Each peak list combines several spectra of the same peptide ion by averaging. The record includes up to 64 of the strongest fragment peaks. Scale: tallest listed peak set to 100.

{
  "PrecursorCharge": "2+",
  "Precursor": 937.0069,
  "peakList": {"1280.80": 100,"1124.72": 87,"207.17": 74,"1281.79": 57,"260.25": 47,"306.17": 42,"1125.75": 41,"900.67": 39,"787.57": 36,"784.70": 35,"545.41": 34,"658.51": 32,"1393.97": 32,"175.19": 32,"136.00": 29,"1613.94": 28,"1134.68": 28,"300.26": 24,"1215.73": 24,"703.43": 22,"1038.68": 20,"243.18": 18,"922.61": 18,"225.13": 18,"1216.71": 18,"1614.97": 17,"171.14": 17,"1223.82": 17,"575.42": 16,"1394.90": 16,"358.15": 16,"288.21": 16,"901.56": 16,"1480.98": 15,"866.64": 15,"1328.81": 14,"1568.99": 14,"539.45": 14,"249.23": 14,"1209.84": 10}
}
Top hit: SFASSLGVSHLELEGVIK
Conf.: 0.99
Theoretical neutral mass: 1871.9993 Da
Explained intensity: 75%
Backbone bonds with an ion: 11 of 17
Stretches of unproven order: S1-A3, S9-H10, E14-V16, I17-K18
Ion assignments:
1280.80: y12
1124.72: y10
207.17: a2
1281.79: y12 13C
260.25: y2
306.17: b3
1125.75: y10 13C
900.67: y8
787.57: y7
784.70: y15(2+)
545.41: y5
658.51: y6
1393.97: y13
1613.94: b16
1215.73: b12
243.18: y2-NH3
1216.71: b12 13C
1614.97: b16 13C
1223.82: y11
575.42: b6-H2O
1394.90: y13 13C
288.21: b3-H2O
901.56: y8 13C
1480.98: y14
1328.81: b13

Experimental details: Species of origin: Zea mays. For these spectra the fragmentation method was HCD. Expect fragment mass errors of up to 0.5 m/z.